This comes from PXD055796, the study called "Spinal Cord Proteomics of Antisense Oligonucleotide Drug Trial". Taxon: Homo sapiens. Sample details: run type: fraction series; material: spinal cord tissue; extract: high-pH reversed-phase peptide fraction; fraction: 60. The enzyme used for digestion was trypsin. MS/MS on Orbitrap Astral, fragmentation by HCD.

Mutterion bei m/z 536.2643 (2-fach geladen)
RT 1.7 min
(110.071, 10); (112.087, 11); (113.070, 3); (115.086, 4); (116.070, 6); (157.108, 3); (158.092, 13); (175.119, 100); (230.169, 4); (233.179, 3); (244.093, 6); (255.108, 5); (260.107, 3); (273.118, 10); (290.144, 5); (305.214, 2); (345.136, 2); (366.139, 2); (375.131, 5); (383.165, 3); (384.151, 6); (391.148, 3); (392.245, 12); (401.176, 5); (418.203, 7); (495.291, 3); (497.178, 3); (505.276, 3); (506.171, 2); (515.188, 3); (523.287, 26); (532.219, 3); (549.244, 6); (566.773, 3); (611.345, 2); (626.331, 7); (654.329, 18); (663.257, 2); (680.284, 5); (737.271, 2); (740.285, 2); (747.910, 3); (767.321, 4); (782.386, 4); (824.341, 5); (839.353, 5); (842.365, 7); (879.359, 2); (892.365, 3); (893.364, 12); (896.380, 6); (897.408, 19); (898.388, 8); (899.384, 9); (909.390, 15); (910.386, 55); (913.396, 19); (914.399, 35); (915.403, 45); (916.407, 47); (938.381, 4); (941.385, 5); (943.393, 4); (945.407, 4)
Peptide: [TMTpro]-SMMGADR (low); or [TMTpro]-MSMGADR (very low)
The peaks leave doubt about the order of one residue pair.
Observed mass: 1070.514 Da
What each peak is, taking the likeliest candidate:
(110.071, 10) <unassigned>; (112.087, 11) <imm R-NH3>; (113.070, 3) <unassigned>; (115.086, 4) <unassigned>; (116.070, 6) <unassigned>; (157.108, 3) <y1-H2O+>; (158.092, 13) <y1-NH3+>; (175.119, 100) <y1+>; (230.169, 4) <unassigned>; (233.179, 3) <unassigned>; (244.093, 6) <GAD internal>; (255.108, 5) <unassigned>; (260.107, 3) <MGA internal>; (273.118, 10) <y2-NH3+>; (290.144, 5) <y2+>; (305.214, 2) <whole tag>; (345.136, 2) <unassigned>; (366.139, 2) <unassigned>; (375.131, 5) <MGAD internal>; (383.165, 3) <unassigned>; (384.151, 6) <unassigned>; (391.148, 3) <MMGA internal>; (392.245, 12) <b1+>; (401.176, 5) <y4-NH3+>; (418.203, 7) <y4+>; (495.291, 3) <a2+>; (497.178, 3) <unassigned>; (505.276, 3) <b2-H2O+>; (506.171, 2) <unassigned>; (515.188, 3) <unassigned>; (523.287, 26) <b2+>; (532.219, 3) <y5-NH3+>; (549.244, 6) <y5+>; (566.773, 3) <unassigned>; (611.345, 2) <unassigned>; (626.331, 7) <a3+>; (654.329, 18) <b3+>; (663.257, 2) <y6-NH3+>; (680.284, 5) <y6+>; (737.271, 2) <unassigned>; (740.285, 2) <unassigned>; (747.910, 3) <unassigned>; (767.321, 4) <unassigned>; (782.386, 4) <b5+>; (824.341, 5) <unassigned>; (839.353, 5) <unassigned>; (842.365, 7) <unassigned>; (879.359, 2) <unassigned>; (892.365, 3) <unassigned>; (893.364, 12) <unassigned>; (896.380, 6) <unassigned>; (897.408, 19) <b6+>; (898.388, 8) <unassigned>; (899.384, 9) <unassigned>; (909.390, 15) <unassigned>; (910.386, 55) <unassigned>; (913.396, 19) <unassigned>; (914.399, 35) <unassigned>; (915.403, 45) <unassigned>; (916.407, 47) <unassigned>; (938.381, 4) <unassigned>; (941.385, 5) <unassigned>; (943.393, 4) <unassigned>; (945.407, 4) <unassigned>